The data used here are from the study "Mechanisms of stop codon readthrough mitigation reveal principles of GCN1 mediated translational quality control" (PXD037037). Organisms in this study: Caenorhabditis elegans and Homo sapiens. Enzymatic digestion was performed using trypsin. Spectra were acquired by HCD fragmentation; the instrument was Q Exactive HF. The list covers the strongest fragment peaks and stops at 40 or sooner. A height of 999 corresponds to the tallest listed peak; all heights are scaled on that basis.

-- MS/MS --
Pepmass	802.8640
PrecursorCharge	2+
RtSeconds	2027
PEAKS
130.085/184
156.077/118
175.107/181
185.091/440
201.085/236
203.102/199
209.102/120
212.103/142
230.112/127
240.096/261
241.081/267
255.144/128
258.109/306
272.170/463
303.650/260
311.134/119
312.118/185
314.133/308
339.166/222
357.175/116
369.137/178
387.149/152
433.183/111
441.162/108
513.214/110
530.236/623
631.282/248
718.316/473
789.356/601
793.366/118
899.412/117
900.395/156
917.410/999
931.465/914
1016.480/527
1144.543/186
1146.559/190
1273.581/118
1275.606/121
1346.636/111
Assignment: unknown